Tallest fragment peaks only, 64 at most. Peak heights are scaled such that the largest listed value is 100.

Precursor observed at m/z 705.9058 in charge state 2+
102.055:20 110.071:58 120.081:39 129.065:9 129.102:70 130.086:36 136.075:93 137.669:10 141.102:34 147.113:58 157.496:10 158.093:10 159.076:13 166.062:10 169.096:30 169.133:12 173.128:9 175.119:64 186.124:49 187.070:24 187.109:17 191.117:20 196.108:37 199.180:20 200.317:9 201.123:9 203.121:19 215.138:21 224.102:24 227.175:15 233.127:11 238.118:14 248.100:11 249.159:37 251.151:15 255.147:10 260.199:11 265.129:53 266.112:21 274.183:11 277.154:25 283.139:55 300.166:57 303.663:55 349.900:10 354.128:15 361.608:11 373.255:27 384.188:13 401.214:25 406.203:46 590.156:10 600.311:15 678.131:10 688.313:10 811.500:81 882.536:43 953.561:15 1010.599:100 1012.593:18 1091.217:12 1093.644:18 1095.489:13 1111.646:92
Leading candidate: NK(+57.02)TGAAPIIDVVR [more likely than not, 65%]; or (+57.02)-NKTGAAPIIDVVR [less likely, 5%]
The fragments leave the site open.
Precursor neutral mass: 1409.797 Da
Peak labels (first sequence):
102.055 20 unassigned
110.071 58 unassigned
120.081 39 unassigned
129.065 9 unassigned
129.102 70 unassigned
130.086 36 unassigned
136.075 93 unassigned
137.669 10 unassigned
141.102 34 unassigned
147.113 58 unassigned
157.496 10 unassigned
158.093 10 y1-17
159.076 13 unassigned
166.062 10 unassigned
169.096 30 unassigned
169.133 12 unassigned
173.128 9 unassigned
175.119 64 y1
186.124 49 unassigned
187.070 24 unassigned
187.109 17 unassigned
191.117 20 unassigned
196.108 37 unassigned
199.180 20 unassigned
200.317 9 unassigned
201.123 9 unassigned
203.121 19 unassigned
215.138 21 unassigned
224.102 24 unassigned
227.175 15 unassigned
233.127 11 unassigned
238.118 14 unassigned
248.100 11 unassigned
249.159 37 unassigned
251.151 15 unassigned
255.147 10 unassigned
260.199 11 unassigned
265.129 53 unassigned
266.112 21 unassigned
274.183 11 y2
277.154 25 unassigned
283.139 55 b2-17
300.166 57 b2
303.663 55 unassigned
349.900 10 unassigned
354.128 15 unassigned
361.608 11 unassigned
373.255 27 y3
384.188 13 b3-17
401.214 25 b3
406.203 46 unassigned
590.156 10 unassigned
600.311 15 b6
678.131 10 unassigned
688.313 10 unassigned
811.500 81 y7
882.536 43 y8
953.561 15 y9
1010.599 100 y10
1012.593 18 unassigned
1091.217 12 unassigned
1093.644 18 y11-18
1095.489 13 unassigned
1111.646 92 y11

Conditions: Species in the dataset: Caenorhabditis elegans and Homo sapiens. The proteins had been digested by trypsin. Instrument: Q Exactive HF, HCD.